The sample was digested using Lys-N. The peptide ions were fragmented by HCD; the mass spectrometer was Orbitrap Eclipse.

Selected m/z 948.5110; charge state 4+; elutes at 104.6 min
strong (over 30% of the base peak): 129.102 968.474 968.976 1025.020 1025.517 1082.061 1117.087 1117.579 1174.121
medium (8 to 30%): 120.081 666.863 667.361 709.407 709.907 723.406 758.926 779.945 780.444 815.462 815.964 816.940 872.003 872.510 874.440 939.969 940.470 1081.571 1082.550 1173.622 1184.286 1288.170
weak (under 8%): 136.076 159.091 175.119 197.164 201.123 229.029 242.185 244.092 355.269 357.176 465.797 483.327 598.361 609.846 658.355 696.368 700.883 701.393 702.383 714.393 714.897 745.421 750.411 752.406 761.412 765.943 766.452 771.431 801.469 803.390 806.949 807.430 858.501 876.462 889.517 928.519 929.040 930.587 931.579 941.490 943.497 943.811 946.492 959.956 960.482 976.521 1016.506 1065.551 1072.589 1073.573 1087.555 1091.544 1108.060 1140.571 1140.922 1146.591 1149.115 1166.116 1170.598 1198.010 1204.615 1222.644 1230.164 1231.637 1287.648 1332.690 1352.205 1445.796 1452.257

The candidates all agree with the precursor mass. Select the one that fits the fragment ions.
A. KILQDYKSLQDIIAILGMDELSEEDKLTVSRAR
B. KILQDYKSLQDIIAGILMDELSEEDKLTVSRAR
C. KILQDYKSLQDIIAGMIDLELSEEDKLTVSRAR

Answer: A

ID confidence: high, 99%
Peaks accounted for: y17²⁺ M+1 968.976 | y20²⁺ M+1 1117.579 | y17²⁺ 968.474 | y18²⁺ M+1 1025.517 | y18²⁺ 1025.020 | y21²⁺ M+1 1174.121 | y20²⁺ 1117.087 | b14²⁺ M+1 815.964 | y19²⁺ 1081.571 | b14²⁺ 815.462 | b12²⁺ 723.406 | y16²⁺ M+1 940.470 | b11²⁺ M+1 667.361 | b11²⁺ 666.863 | y21²⁺ 1173.622 | b15²⁺ M+1 872.510 | b13²⁺ M+1 780.444 | y14²⁺ 816.940 | y16²⁺ 939.969 | y15²⁺ 874.440 | b13²⁺ 779.945 | b15²⁺ 872.003 | b6 761.412 | y13²⁺ 752.406 | y8 930.587 | y8²⁺ 465.797 | b12-NH3²⁺ 714.897 | b5 598.361 | b11-NH3²⁺ 658.355 | int. LQD 357.176 | immonium Y 136.076 | y17-NH3²⁺ 959.956 | b7 889.517 | b12-H2O²⁺ 714.393 | b4 483.327 | y22²⁺ 1230.164 | b13-NH3²⁺ 771.431 | y18-NH3²⁺ 1016.506 | b9-NH3 1072.589 | b11 1332.690 | b2 242.185 | b12 1445.796 | y20-H2O²⁺ 1108.060 | b3 355.269 | b14-NH3²⁺ 806.949 | y1 175.119